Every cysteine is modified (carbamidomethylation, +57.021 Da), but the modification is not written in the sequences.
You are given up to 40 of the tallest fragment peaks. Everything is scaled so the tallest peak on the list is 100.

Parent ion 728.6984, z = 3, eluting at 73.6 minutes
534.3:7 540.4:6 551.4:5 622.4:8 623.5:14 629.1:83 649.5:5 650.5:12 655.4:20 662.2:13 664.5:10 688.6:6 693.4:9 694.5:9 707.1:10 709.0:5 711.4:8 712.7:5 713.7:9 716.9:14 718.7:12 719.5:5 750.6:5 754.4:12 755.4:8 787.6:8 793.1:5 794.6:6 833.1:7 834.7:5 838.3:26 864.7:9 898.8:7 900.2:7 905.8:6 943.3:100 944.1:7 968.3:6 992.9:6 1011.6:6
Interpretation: EAVPITLQEANELVDTYTR with a sodium ion in place of a proton (+21.982 Da) (unlocalised) [0.40]
Measured neutral mass: 2183.073 Da
Fragment assignments:
540.4 → y4+
655.4 → y5+ +D
754.4 → y6+ +V
787.6 → y13++
838.3 → y14++ +T
943.3 → y16++ +PI
650.5 → b12-H2O++
707.1 → b13-H2O++

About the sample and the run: Organism: Trypanosoma brucei brucei TREU927. Sample conditions: strain: TREU927; material: affinity-purified mitoribosomal small subunit assembly intermediate. Protease for the digest: trypsin. Measurements were performed with LTQ Orbitrap Elite as the instrument. Fragments were measured at unit resolution, so match them within 0.5 m/z.